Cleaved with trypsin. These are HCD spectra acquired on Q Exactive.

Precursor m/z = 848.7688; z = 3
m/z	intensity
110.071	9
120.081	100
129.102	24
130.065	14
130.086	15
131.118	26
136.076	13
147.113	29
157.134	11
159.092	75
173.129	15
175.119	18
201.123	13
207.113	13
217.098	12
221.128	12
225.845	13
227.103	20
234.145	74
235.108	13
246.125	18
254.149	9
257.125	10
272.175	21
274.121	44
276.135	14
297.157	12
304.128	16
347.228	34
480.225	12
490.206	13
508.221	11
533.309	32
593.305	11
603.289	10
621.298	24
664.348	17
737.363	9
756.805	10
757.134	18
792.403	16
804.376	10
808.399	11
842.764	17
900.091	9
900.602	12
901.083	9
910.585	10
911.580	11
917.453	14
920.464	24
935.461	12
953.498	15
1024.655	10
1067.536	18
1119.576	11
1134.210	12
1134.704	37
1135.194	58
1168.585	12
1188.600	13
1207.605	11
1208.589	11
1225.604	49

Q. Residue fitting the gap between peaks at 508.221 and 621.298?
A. The residue matching the gap of 113.077 is leucine or isoleucine (L/I), residue mass 113.084.

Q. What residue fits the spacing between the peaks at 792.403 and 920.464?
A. Taking the difference yields 128.061, in agreement with glutamine (Q), residue mass 128.059.

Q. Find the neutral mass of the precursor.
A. It comes to 2543.285 Da, via (m/z − 1.00728) × 3.

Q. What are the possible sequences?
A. FSSWIGGSILASLGTFQQMWISK - 0.99

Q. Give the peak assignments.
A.
- 120.08: Imm-F
- 159.09: Imm-W
- 234.15: y2
- 1225.60: y10
- 274.12: internal SW
- 347.23: y3
- 533.31: y4
- 147.11: y1
- 129.10: y1-18
- 621.30: b5
- 920.46: y7
- 246.13: internal SW-28
- 1067.54: y8
- 842.76: precursor-18^3
- 664.35: y5
- 304.13: b3-18
- 792.40: y6
- 173.13: internal SI-28
- 130.09: y1-17
- 953.50: y18-18^2
- 917.45: b9-18
- 276.14: internal FQ
- 207.11: a2
- 201.12: internal SI
- 235.11: b2
- 490.21: b4-18
- 1188.60: b12-18
- 935.46: b9
- 1168.59: y9
- 480.23: a4
- 217.10: b2-18
- 1119.58: b11
- 508.22: b4
- 593.31: a5
- 603.29: b5-18
- 257.13: internal QQ

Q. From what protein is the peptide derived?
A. Actin-like protein 6A (ACTL6A, O96019), residues 391 to 413.

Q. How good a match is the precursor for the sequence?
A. Theory gives m/z 848.7700; the error is then -1.5 ppm.